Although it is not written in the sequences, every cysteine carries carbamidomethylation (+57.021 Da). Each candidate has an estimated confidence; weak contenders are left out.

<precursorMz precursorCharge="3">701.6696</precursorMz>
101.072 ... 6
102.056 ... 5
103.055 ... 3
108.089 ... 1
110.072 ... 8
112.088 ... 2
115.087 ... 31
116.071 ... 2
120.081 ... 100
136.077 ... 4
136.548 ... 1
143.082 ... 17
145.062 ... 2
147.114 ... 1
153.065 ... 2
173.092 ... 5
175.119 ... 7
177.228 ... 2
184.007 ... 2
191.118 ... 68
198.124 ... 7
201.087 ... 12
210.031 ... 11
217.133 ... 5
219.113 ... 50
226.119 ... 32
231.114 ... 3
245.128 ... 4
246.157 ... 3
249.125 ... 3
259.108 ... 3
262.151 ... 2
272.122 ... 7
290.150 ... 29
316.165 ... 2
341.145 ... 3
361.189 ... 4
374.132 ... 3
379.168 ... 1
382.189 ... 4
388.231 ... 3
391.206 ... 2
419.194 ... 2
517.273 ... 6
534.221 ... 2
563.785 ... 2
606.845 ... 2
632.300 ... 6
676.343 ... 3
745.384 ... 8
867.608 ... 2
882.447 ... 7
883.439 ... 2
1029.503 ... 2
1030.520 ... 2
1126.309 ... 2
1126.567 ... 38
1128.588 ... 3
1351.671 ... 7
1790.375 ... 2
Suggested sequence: AFAAEFDPQPFHLDEAAAR (prob. 99%)
Elemental formula: C96H135N25O29
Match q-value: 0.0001
Organism: Cupriavidus necator
Annotated peaks:
101.072,imm. Q
102.056,imm. E
110.072,imm. H
112.088,imm. R-NH3
115.087,internal-AA-CO
120.081,imm. F
143.082,internal-AA
173.092,internal-AE-CO
175.119,y1
191.118,a2
198.124,internal-PQ-CO
201.087,internal-AE
217.133,internal-PF-CO
219.113,b2
226.119,internal-PQ
245.128,internal-PF
246.157,y2
272.122,internal-AAE
290.150,b3
341.145,internal-DPQ
361.189,b4
382.189,internal-PFH
388.231,y4
419.194,internal-FAAE
517.273,y5
563.785,y10++
632.300,y6
676.343,y12++
745.384,y7
882.447,y8
1029.503,y9
1126.567,y10
1351.671,y12

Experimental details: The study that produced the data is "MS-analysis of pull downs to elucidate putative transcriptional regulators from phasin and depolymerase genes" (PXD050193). The specimen is from Cupriavidus necator H16. Sample conditions: strain: Re2058/pCB113 (derived from H16); material: promoter pull-down eluate from crude protein extract; medium: mineral salts medium with canola oil and urea; treatment: promoter DNA pull-down. The protease used was trypsin. Note that the instrument was Q Exactive HF. Where isotope peaks gave a fragment's charge, it was converted to its singly charged m/z.